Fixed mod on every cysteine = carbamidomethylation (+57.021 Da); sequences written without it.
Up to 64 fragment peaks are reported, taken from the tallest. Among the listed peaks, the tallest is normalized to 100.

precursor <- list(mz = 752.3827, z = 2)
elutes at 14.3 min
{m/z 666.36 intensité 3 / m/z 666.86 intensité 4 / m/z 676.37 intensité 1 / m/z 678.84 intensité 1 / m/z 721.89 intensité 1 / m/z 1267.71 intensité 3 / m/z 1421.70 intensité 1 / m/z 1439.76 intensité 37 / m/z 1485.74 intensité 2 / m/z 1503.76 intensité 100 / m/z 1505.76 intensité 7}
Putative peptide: GDAAVREELM[Oxidation]AAVR, probability 0.60 / other, probability 0.40
Assigned peaks:
y12(2+) 666.36
y12(2+) M+1 666.86
y6 676.37
y12-CH4SO 1267.71
parent 1503.76

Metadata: The sample under study is from Mus musculus. Sample conditions: extract: BONCAT-labelled protein enrichment (DBCO beads). Peptides were produced with trypsin as the protease. Acquired on timsTOF Pro.